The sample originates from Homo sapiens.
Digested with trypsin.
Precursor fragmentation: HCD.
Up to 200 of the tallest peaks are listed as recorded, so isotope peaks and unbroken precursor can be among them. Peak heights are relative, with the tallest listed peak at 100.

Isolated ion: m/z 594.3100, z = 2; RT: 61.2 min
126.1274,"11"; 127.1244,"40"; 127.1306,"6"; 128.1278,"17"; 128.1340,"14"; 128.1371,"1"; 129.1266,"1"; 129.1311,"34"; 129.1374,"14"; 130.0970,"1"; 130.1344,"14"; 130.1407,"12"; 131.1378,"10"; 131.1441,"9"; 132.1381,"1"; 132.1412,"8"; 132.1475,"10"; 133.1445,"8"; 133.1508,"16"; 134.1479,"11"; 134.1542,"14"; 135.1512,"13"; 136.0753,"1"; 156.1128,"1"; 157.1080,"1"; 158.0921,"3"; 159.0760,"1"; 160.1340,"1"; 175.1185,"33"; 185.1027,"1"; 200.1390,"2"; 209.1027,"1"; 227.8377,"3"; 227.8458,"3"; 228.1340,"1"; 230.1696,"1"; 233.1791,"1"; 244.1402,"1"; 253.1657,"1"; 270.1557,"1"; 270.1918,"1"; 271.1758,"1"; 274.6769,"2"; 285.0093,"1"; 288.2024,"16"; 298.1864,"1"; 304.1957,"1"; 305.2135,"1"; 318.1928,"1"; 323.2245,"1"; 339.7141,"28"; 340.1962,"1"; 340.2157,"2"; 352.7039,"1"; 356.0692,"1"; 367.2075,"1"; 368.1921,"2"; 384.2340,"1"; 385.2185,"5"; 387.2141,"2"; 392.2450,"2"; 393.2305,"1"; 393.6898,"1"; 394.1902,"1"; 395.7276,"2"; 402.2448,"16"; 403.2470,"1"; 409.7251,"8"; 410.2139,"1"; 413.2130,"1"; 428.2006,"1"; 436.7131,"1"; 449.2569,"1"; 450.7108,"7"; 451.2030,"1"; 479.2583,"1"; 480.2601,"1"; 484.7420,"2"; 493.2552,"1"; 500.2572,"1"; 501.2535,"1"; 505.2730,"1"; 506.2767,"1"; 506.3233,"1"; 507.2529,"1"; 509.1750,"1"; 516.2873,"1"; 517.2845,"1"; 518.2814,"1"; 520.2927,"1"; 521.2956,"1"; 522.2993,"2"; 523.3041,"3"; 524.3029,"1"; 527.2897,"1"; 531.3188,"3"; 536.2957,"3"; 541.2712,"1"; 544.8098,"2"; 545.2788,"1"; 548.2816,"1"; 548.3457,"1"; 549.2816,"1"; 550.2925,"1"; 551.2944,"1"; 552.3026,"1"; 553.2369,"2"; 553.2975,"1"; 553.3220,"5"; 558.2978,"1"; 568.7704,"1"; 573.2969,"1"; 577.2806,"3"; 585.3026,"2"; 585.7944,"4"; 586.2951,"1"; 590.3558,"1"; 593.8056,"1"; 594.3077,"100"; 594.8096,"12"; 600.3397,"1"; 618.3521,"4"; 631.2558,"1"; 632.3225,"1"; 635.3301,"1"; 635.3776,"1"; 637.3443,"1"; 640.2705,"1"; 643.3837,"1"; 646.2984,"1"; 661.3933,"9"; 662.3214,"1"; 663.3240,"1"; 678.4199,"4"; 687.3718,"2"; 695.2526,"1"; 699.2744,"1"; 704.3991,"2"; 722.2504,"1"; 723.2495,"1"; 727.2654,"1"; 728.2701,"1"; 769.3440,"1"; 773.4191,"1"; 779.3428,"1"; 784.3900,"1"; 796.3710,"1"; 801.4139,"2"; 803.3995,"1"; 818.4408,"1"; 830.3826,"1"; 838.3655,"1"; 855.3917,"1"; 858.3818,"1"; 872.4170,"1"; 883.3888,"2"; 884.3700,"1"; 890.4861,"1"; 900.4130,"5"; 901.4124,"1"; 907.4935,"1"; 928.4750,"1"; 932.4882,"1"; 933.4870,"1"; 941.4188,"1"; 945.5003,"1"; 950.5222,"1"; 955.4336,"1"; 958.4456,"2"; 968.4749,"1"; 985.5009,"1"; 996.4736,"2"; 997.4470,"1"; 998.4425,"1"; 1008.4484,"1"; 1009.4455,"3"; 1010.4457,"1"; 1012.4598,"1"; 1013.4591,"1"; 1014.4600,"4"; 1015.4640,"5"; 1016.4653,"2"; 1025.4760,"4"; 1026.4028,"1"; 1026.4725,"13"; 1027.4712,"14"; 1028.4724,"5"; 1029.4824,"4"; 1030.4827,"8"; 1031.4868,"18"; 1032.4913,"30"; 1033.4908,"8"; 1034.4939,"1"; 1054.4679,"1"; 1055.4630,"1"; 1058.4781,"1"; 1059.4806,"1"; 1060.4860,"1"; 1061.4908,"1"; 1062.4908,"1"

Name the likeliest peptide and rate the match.
[+304.2071]-SRSC[+47.9847]NIR [90%]

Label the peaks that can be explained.
126.1274 → reporter ion
127.1244 → reporter ion
127.1306 → reporter ion
128.1278 → reporter ion
128.1340 → reporter ion
128.1371 → reporter ion
129.1266 → reporter ion
129.1311 → reporter ion
129.1374 → reporter ion
130.1344 → reporter ion
130.1407 → reporter ion
131.1378 → reporter ion
131.1441 → reporter ion
132.1381 → reporter ion
132.1412 → reporter ion
132.1475 → reporter ion
133.1445 → reporter ion
133.1508 → reporter ion
134.1479 → reporter ion
134.1542 → reporter ion
135.1512 → reporter ion
157.1080 → y1-H2O
158.0921 → y1-NH3
175.1185 → y1
270.1918 → y2-H2O
271.1758 → y2-NH3
288.2024 → y2
305.2135 → cleaved tag
384.2340 → y3-H2O
385.2185 → y3-NH3
392.2450 → b1
393.6898 → b4^2
394.1902 → b4^2 isotope
402.2448 → y3
403.2470 → y3 isotope
450.7108 → b5^2
507.2529 → b6^2
509.1750 → int. RSC[+47.9847]N
531.3188 → b2-NH3
548.3457 → b2
553.2369 → y4
585.3026 → precursor-H2O^2
585.7944 → precursor-NH3^2
586.2951 → precursor-NH3^2 isotope
594.3077 → precursor^2
594.8096 → precursor^2 isotope
618.3521 → b3-NH3
635.3776 → b3
640.2705 → y5
769.3440 → b4-NH3
779.3428 → y6-NH3
796.3710 → y6
872.4170 → a5
883.3888 → b5-NH3
900.4130 → b5
901.4124 → b5 isotope
996.4736 → b6-NH3

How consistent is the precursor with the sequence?
Since the calculated m/z is 594.3097, the error works out to +0.5 ppm.

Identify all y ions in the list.
y1, y2, y3, y4, y5 and y6.

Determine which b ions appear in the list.
b1, b2, b3, b4, b5 and b6.